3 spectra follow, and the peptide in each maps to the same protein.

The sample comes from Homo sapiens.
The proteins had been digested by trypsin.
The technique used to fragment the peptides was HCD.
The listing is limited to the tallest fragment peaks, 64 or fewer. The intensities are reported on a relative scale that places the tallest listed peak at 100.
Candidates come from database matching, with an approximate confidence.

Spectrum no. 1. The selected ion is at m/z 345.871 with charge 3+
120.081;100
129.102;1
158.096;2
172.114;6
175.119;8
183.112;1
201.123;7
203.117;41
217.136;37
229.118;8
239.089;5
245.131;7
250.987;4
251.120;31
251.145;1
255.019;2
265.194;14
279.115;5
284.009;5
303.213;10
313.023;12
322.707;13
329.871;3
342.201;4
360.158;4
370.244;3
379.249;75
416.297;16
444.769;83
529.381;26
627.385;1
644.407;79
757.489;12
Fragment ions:
y(1): 175.119
y(2): 303.213
y(3): 416.297
y(4): 529.381
y(4)++: 265.194
y(5): 644.407
y(5)++: 322.707
y(6): 757.489
y(6)++: 379.249
y(7)++: 444.769
b(2): 279.115
y(5)-NH3: 627.385
a(2): 251.120
internal-IN[Deamidated]-CO: 201.123
internal-MI-CO: 217.136
internal-IN[Deamidated]: 229.118
internal-MI: 245.131
internal-IN[Deamidated]L: 342.201
internal-MIN[Deamidated]: 360.158
imm(F): 120.081
Peptide call: FMIN[Deamidated]LLKR (prob. 99%)

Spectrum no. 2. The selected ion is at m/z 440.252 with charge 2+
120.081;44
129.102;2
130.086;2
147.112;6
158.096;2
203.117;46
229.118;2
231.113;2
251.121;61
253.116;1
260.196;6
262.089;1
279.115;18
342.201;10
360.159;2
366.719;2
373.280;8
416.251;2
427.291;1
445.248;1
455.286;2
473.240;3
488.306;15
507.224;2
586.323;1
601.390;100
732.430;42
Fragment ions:
y(1): 147.112
y(2): 260.196
y(3): 373.280
y(4): 488.306
y(5): 601.390
y(6): 732.430
y(6)++: 366.719
b(2): 279.115
b(4): 507.224
y(1)-H2O: 129.102
y(1)-NH3: 130.086
a(2): 251.121
internal-IN[Deamidated]: 229.118
internal-IN[Deamidated]L: 342.201
internal-MIN[Deamidated]: 360.159
internal-IN[Deamidated]LL: 455.286
internal-MIN[Deamidated]L: 473.240
imm(F): 120.081
Peptide call: FMIN[Deamidated]LLK (prob. 99%)

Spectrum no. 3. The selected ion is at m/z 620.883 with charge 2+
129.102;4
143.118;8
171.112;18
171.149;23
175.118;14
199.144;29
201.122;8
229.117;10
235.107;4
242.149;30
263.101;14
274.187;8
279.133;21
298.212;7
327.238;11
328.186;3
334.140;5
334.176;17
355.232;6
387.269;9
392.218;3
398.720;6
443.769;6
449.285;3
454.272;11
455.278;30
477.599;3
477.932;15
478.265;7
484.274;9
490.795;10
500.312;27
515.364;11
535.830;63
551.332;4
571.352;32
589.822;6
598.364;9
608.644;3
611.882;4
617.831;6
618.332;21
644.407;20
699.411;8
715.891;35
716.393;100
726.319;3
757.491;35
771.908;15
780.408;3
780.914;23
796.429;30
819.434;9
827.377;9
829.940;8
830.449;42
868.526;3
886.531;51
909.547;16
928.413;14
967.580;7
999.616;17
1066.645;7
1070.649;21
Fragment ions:
y(1): 175.118
y(2): 274.187
y(3): 387.269
y(4): 515.364
y(5): 644.407
y(6): 757.491
y(7): 886.531
y(7)++: 443.769
y(8): 999.616
y(8)++: 500.312
y(9): 1070.649
y(9)++: 535.830
y(10)++: 571.352
b(2): 171.112
b(3): 242.149
b(4): 355.232
b(5): 484.274
b(9): 967.580
b(10): 1066.645
y(7)-H2O: 868.526
a(2): 143.118
a(4): 327.238
parent-H2O++: 611.882
Peptide call: VAALEIEKLVR (prob. 99%)
Likely interfering peptide: DFAPLTPNIVR (2+, m/z 621.84): b(2) 263.101, b(3) 334.140, y(5) 598.364, y(6) 699.411, y(8) 909.547

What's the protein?
Protein VAC14 homolog (VAC14, Q08AM6).

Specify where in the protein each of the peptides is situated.
VAALEIEKLVR (28-38), FMINLLK (530-536), FMINLLKR (530-537).

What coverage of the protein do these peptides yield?
In residues: 19 of 782, or 2%.